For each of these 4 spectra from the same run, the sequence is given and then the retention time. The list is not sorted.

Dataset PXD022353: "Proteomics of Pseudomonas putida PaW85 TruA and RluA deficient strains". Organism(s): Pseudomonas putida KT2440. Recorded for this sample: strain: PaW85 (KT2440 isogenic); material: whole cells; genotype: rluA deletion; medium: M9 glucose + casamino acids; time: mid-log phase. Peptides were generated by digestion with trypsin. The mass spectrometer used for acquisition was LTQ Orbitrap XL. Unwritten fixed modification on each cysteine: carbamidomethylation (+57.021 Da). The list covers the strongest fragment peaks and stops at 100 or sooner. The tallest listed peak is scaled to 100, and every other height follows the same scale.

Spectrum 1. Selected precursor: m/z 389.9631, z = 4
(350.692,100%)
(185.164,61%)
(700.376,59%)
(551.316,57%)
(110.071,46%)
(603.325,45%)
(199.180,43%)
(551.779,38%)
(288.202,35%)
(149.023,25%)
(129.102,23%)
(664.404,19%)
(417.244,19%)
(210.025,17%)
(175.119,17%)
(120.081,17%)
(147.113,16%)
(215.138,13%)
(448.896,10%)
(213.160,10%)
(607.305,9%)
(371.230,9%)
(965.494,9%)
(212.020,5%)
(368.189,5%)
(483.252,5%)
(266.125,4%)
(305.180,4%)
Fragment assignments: 350.692 = y5++; 185.164 = a2; 700.376 = y5; 110.071 = imm(H); 603.325 = y4; 551.779 = y9++; 288.202 = y2; 417.244 = y3; 175.119 = y1; 448.896 = y11+++; 213.160 = b2; 965.494 = y8; 368.189 = y9+++; 483.252 = y8++; 266.125 = internal HGA
What it could be: {"IVLEHGAHPWELR": "99%"}
RT: 115.2 min

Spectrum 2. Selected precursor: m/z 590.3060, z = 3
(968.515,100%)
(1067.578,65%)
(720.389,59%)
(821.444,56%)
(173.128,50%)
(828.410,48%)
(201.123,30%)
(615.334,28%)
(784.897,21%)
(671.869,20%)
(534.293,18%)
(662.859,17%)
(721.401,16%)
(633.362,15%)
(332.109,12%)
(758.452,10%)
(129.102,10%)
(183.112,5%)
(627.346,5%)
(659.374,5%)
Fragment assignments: 968.515 = y9; 1067.578 = y10; 720.389 = y7; 821.444 = y8; 173.128 = a2; 828.410 = y16++; 201.123 = b2; 784.897 = y15++; 534.293 = y10++; 662.859 = y13++; 633.362 = y6; 332.109 = internal SED; 129.102 = y1-H2O; 183.112 = b2-H2O; 627.346 = y12++
What it could be: {"LSEDASVVFTSSSVGRK": "99%"}
RT: 109.2 min

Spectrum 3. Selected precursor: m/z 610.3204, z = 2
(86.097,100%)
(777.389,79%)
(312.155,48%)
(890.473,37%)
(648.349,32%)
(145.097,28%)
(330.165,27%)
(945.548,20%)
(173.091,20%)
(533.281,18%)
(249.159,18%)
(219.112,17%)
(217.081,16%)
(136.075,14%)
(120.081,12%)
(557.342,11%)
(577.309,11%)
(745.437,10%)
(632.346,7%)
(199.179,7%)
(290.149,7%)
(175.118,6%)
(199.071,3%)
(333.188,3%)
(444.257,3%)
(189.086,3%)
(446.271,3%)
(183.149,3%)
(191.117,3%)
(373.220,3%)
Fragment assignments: 86.097 = imm(L/I); 777.389 = y7; 312.155 = b3-H2O; 890.473 = y8; 648.349 = y6; 330.165 = b3; 217.081 = b2; 577.309 = y5; 175.118 = y1; 199.071 = b2-H2O; 333.188 = y3; 189.086 = a2; 446.271 = y4
What it could be: {"DTLIEAMIASR": "99%"}
RT: 201.2 min

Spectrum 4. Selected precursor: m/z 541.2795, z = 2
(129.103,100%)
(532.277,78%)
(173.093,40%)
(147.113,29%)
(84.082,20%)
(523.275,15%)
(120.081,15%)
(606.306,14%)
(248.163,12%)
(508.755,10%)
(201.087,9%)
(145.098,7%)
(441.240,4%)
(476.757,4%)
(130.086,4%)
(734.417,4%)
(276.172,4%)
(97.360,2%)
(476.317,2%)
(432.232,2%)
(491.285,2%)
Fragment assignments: 129.103 = y1-H2O; 532.277 = precursor-H2O++; 173.093 = a2; 147.113 = y1; 84.082 = imm(K-NH3); 120.081 = imm(F); 606.306 = y5; 248.163 = y2; 201.087 = b2; 441.240 = y7++; 476.757 = y8++; 130.086 = y1-NH3; 734.417 = y6; 276.172 = internal FK; 432.232 = y7-H2O++; 491.285 = y4
What it could be: {"EAFKDDKTK": "99%"}
RT: 26.4 min